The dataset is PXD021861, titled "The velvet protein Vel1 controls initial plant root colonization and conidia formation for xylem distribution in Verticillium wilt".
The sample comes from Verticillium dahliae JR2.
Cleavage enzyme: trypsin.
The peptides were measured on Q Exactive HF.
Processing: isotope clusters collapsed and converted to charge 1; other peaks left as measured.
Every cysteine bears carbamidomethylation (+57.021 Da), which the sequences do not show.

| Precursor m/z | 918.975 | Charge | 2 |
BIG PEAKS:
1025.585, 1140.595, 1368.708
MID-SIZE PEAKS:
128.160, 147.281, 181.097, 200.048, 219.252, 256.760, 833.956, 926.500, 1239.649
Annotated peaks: y_8 = 926.500, y_10 +DV = 1140.595, y_11 +V = 1239.649, y_12 +E = 1368.708
Suggested sequence: GNPTVEVDVLTETGLHR (prob. 0.90)
Modifications: none | Chemical formula: C78H129N23O28 | Calculated monoisotopic mass: 1835.9377 Da | Matched intensity: 62% | Bonds covered: 4 of 16 | From protein: Enolase (BJF96_g7533, A0A2J8FR21) | Position in protein: 16-32 | Taxon: Verticillium dahliae | Neutral mass: 1835.935 Da | Residues the ladder does not order: G1-V5, D8-V9, L10-R17